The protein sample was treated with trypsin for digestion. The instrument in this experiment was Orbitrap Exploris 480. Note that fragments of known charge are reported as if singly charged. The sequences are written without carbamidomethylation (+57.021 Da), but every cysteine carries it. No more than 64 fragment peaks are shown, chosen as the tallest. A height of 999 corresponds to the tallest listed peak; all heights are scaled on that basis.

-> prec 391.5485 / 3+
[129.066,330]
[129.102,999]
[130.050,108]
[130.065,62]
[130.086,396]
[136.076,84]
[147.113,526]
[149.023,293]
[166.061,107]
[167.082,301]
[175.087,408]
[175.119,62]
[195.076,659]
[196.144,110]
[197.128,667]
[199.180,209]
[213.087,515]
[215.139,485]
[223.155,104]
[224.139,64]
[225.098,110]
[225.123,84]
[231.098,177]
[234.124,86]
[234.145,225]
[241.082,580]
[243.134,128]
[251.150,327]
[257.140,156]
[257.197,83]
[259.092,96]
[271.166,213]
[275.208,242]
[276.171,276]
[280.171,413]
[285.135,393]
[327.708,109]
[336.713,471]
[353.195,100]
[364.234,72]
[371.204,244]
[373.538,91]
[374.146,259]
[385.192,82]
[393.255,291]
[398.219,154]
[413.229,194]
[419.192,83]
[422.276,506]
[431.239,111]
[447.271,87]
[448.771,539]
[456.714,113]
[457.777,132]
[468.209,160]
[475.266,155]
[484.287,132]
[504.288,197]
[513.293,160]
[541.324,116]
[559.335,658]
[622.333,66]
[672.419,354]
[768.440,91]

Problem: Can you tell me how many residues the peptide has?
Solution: Residues: 9.

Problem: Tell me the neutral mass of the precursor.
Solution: Evaluating 3 × (m/z − 1.00728) gives 1171.624 Da.

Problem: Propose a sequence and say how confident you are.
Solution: {"EEEIIHFKK": 0.99}

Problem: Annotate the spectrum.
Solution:
147.113,y1
275.208,y2
422.276,y3
559.335,y4
280.171,y4++
672.419,y5
336.713,y5++
393.255,y6++
457.777,y7++
259.092,b2
129.102,y1-H2O
130.086,y1-NH3
257.197,y2-H2O
541.324,y4-H2O
448.771,y7-H2O++
513.293,y8-H2O++
241.082,b2-H2O
231.098,a2
364.234,internal IIH
398.219,internal IHF
413.229,internal HFK

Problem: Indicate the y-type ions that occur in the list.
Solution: y1, y2, y3, y4, y5, y6 and y7.

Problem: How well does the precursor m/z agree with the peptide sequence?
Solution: Theoretical m/z 391.5485; mass error 0.0 ppm.